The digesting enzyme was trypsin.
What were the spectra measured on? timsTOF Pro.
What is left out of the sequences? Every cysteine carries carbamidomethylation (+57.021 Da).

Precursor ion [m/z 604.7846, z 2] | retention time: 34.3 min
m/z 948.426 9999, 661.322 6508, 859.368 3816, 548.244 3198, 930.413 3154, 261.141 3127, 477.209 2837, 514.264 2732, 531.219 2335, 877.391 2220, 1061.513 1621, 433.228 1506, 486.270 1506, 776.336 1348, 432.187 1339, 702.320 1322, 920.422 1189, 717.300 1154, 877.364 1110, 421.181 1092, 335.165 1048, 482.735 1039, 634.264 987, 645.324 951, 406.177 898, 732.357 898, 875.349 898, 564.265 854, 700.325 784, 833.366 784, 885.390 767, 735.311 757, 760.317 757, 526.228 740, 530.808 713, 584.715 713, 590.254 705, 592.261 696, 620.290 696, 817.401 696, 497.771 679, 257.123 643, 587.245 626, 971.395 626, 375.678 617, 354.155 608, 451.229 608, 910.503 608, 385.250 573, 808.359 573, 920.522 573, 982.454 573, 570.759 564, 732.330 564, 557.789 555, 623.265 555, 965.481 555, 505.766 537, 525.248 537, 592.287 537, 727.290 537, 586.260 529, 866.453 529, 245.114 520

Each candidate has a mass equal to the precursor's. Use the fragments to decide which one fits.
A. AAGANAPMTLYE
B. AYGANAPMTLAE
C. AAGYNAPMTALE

C: AAGYNAPMTALE.

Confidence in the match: very strong, 99%
Peak labels: y2+ at 261.141 | y4+ at 433.228 | b5+ at 477.209 | b6-NH3+ at 531.219 | b6+ at 548.244 | y5+ at 564.265 | y6+ at 661.322 | y7+ at 732.357 | b8+ at 776.336 | b9-H2O+ at 859.368 | b9+ at 877.391 | a10+ at 920.422 | b10-H2O+ at 930.413 | b10+ at 948.426 | b11+ at 1061.513